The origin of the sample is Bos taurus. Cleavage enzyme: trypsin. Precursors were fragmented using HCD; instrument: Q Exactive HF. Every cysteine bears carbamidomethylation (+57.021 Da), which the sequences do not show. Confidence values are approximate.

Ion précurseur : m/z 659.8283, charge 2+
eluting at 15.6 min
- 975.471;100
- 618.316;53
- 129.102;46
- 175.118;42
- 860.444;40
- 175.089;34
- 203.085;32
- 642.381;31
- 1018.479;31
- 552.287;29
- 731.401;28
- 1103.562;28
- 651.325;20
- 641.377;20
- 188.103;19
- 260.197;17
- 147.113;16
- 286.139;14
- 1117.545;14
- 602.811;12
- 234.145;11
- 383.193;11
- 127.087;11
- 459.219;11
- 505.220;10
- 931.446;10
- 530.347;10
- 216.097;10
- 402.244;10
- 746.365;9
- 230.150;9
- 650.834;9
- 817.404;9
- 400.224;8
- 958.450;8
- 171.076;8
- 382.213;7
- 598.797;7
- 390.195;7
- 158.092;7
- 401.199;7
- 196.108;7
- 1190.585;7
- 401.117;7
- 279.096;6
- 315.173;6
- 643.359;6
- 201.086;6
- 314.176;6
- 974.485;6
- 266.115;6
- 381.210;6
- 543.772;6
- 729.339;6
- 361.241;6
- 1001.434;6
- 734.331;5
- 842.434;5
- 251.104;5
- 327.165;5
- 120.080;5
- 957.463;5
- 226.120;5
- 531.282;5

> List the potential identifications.
NTKN(+0.98)EISELNR (0.99)

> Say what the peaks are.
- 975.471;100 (y8)
- 618.316;53 (y5)
- 129.102;46 (?)
- 175.118;42 (y1)
- 860.444;40 (y7)
- 175.089;34 (?)
- 203.085;32 (?)
- 642.381;31 (?)
- 1018.479;31 (?)
- 552.287;29 (y9++)
- 731.401;28 (y6)
- 1103.562;28 (y9)
- 651.325;20 (?)
- 641.377;20 (?)
- 188.103;19 (a2)
- 260.197;17 (?)
- 147.113;16 (?)
- 286.139;14 (?)
- 1117.545;14 (?)
- 602.811;12 (y10++)
- 234.145;11 (?)
- 383.193;11 (?)
- 127.087;11 (?)
- 459.219;11 (b4)
- 505.220;10 (?)
- 931.446;10 (?)
- 530.347;10 (?)
- 216.097;10 (b2)
- 402.244;10 (y3)
- 746.365;9 (?)
- 230.150;9 (internal TK)
- 650.834;9 (?)
- 817.404;9 (?)
- 400.224;8 (?)
- 958.450;8 (y8-NH3)
- 171.076;8 (?)
- 382.213;7 (?)
- 598.797;7 (?)
- 390.195;7 (?)
- 158.092;7 (y1-NH3)
- 401.199;7 (?)
- 196.108;7 (?)
- 1190.585;7 (?)
- 401.117;7 (?)
- 279.096;6 (?)
- 315.173;6 (?)
- 643.359;6 (?)
- 201.086;6 (?)
- 314.176;6 (?)
- 974.485;6 (?)
- 266.115;6 (?)
- 381.210;6 (?)
- 543.772;6 (y9-NH3++)
- 729.339;6 (?)
- 361.241;6 (?)
- 1001.434;6 (?)
- 734.331;5 (?)
- 842.434;5 (y7-H2O)
- 251.104;5 (?)
- 327.165;5 (b3-NH3)
- 120.080;5 (?)
- 957.463;5 (y8-H2O)
- 226.120;5 (?)
- 531.282;5 (y4)

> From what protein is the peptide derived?
KRT4 protein (KRT4, A4IFP2), residues 360 to 370.

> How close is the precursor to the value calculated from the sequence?
We calculate m/z 659.8335, so the error is -7.9 ppm.